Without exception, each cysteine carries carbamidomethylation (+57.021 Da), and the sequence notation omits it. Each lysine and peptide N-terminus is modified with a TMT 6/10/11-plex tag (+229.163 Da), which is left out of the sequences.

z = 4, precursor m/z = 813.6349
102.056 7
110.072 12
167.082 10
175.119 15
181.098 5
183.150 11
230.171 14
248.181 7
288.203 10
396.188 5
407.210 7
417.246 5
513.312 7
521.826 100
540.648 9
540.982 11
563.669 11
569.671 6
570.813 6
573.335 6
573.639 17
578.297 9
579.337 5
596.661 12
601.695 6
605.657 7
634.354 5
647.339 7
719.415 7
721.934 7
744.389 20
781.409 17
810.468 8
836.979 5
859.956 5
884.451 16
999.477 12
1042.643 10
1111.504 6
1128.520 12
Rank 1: ERSKT[Phospho]PPSNLS[Phospho]PIEDAS[Phospho]PTEELR
Reliability: 85%
Runners-up: ERS[Phospho]KTPPSNLS[Phospho]PIEDAS[Phospho]PTEELR (10%)
Same sequence; the site is what is uncertain.
Mods: phosphorylation on T5, phosphorylation on S11 and phosphorylation on S17
Elemental formula: C123[13C]8H220N33[15N]2O54P3
Intensity explained: 55%
Bonds covered: 6 of 22
Taxon: Mus musculus
Labelled peaks (best match):
102.056: immonium E
175.119: y1
230.171: tag ion
288.203: y2
396.188: PPSN internal
407.210: y7-H3PO4 2+
417.246: y3
521.826: b5-H3PO4 2+
570.813: b5 2+
647.339: y5
719.415: b9-H3PO4 2+
744.389: y6
884.451: y8-H3PO4
999.477: y9-H3PO4
1042.643: b5-H3PO4
1128.520: y10-H3PO4

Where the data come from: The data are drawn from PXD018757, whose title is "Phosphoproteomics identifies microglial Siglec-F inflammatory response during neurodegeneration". Source organism: Mus musculus. Sample conditions: method: TMT labelled, phosphopeptide enrichment, LC-MS/MS. Proteins were subjected to digestion with trypsin. Method used for fragmentation: HCD.